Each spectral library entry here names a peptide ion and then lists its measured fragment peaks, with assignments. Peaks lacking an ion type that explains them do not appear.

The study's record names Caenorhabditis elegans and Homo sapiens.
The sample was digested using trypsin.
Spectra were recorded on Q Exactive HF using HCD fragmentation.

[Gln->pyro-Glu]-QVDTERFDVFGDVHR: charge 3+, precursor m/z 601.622
1073.4933 = 27 "b9"
974.4234 = 100 "b8"
796.8752 = 12 "y13++"
739.3626 = 12 "y12++"
730.3641 = 53 "y6"
712.3298 = 13 "b6"
583.2957 = 86 "y5"
548.2466 = 12 "ERFD internal"
526.2733 = 15 "y4"
427.1814 = 8 "b4"
411.2467 = 48 "y3"
365.6861 = 13 "y6++"
312.1790 = 16 "y2"
211.1083 = 15 "b2"
183.1131 = 46 "a2"
175.1191 = 55 "y1"
Probability: 99%

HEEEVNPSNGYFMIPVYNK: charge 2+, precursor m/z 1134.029
1647.7124 = 24 "b14"
1534.6289 = 18 "b13"
1529.7482 = 13 "y13"
1403.5775 = 9 "b12"
1256.5116 = 9 "b11"
1093.4489 = 5 "b10"
1036.4303 = 5 "b9"
1011.5303 = 4 "y8"
738.3062 = 35 "b6"
733.4288 = 8 "y6"
710.3109 = 5 "a6"
702.2921 = 4 "b12++"
624.2623 = 21 "b5"
620.3411 = 100 "y5"
603.3175 = 10 "y5-NH3"
596.2692 = 10 "a5"
525.1942 = 28 "b4"
523.2854 = 5 "y4"
497.1974 = 5 "a4"
474.2369 = 8 "PVYN internal"
424.2189 = 38 "y3"
407.1923 = 6 "y3-NH3"
396.1512 = 11 "b3"
378.1394 = 12 "b3-H2O"
360.1927 = 12 "PVY internal"
278.1139 = 4 "YN internal"
267.1090 = 36 "b2"
261.1556 = 24 "y2"
249.0988 = 7 "b2-H2O"
244.1300 = 5 "y2-NH3"
239.1139 = 12 "a2"
197.1286 = 19 "PV internal"
169.1336 = 12 "PV-CO internal"
Probability: 99%